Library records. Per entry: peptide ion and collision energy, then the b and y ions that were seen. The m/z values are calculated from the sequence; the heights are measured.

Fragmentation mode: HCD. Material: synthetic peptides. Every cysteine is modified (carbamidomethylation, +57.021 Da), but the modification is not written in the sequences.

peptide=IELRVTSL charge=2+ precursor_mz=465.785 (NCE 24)
132.102   33.6 = y1, 219.134   37.9 = y2, 243.134   57.9 = b2, 400.237   11.4 = b7(2+), 688.435   100.0 = y6, 712.435   13.1 = b6, 799.467   21.4 = b7, 817.478   60.9 = y7

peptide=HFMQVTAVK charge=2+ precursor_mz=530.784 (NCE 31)
147.113   57.2 = y1, 246.181   26.1 = y2, 272.620   2.8 = b4(2+), 285.135   82.3 = b2, 317.218   14.9 = y3, 372.679   16.9 = b6(2+), 408.197   3.7 = b7(2+), 416.175   8.3 = b3, 418.266   22.4 = y4, 517.334   9.7 = y5,
544.234   26.7 = b4, 643.302   23.8 = b5, 645.393   11.7 = y6, 744.350   13.5 = b6, 776.433   100.0 = y7, 815.387   55.4 = b7, 914.455   19.4 = b8, 923.502   82.5 = y8

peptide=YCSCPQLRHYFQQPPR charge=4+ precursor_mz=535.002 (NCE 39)
175.119   32.4 = y1, 185.116   4.1 = y3(2+), 272.172   18.0 = y2, 324.101   12.0 = b2, 369.224   63.9 = y3, 411.133   1.2 = b3, 497.283   20.3 = y4, 522.948   4.9 = y12(3+), 533.234   2.3 = b8(2+), 536.770   1.6 = y8(2+),
571.164   1.4 = b4, 576.291   2.6 = y13(3+), 601.763   9.4 = b9(2+), 614.820   7.0 = y9(2+), 625.342   23.1 = y5, 671.362   12.4 = y10(2+), 683.295   1.9 = b10(2+), 735.392   11.5 = y11(2+), 756.829   1.9 = b11(2+), 772.410   16.4 = y6,
783.918   100.0 = y12(2+), 863.933   13.7 = y13(2+), 907.449   10.1 = y14(2+), 935.473   7.4 = y7, 1065.460   2.8 = b8, 1072.532   7.5 = y8, 1202.519   2.1 = b9